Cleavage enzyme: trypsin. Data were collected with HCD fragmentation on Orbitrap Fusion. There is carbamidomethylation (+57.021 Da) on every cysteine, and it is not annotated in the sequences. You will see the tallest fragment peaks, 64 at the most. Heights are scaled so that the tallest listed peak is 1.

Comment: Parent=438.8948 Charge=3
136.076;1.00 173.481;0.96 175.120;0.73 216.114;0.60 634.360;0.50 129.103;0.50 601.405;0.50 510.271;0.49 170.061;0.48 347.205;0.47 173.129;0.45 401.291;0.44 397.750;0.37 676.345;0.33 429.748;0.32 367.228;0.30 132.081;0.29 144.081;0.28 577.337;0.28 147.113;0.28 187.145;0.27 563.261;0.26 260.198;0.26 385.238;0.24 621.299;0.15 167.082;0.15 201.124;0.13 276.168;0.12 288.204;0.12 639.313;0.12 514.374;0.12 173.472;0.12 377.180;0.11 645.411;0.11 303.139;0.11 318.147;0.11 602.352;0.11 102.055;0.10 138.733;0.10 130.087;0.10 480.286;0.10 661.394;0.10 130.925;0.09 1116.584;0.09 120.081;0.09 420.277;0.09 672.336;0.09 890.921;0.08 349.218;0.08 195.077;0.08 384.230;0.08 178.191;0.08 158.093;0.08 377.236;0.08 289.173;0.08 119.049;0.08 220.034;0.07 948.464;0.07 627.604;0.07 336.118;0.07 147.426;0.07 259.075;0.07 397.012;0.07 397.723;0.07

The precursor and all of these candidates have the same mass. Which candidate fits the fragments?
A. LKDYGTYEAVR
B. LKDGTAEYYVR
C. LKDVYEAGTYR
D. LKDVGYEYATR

Result: D, LKDVGYEYATR. Matching b and y ions: 1 for A, 1 for B, 1 for C and 5 for D.

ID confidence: 99%
Assigned peaks: 136.076 immonium Y, 175.120 y1+, 510.271 y4+, 347.205 y3+, 621.299 y5-H2O+, 276.168 y2+, 639.313 y5+, 102.055 immonium E, 158.093 y1-NH3+